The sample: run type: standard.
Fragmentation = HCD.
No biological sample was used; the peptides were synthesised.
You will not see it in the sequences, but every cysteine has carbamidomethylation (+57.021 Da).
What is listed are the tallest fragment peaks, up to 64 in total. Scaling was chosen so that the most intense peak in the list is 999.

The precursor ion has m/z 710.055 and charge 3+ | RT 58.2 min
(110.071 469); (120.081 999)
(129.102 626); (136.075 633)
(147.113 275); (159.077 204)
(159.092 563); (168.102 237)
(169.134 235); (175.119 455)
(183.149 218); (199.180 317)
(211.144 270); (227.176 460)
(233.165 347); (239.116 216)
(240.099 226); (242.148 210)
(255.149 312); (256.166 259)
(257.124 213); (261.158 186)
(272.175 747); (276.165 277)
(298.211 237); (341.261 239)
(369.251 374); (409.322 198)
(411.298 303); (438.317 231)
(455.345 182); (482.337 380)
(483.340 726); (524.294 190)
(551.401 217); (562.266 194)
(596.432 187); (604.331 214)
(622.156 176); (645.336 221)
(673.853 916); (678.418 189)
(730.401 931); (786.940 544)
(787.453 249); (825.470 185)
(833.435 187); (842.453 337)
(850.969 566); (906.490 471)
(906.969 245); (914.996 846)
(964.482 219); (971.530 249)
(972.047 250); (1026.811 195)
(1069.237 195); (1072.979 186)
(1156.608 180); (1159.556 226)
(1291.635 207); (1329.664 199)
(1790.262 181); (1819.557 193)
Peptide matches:
#1 WIQQLLGLSSMSIRWPGR, 90%
Modifications: none
Fragment assignments:
- y13^2, 730.401
- y12^2, 673.853
- y16^2, 914.996
- a2, 272.175
- y15^2, 850.969
- imm. W, 159.092
- y14^2, 786.940
- y16-NH3^2, 906.490
- y1, 175.119
- y15-NH3^2, 842.453
- y17^2, 971.530
- y10-NH3, 1159.556
- y11^2, 645.336
- y12-NH3, 1329.664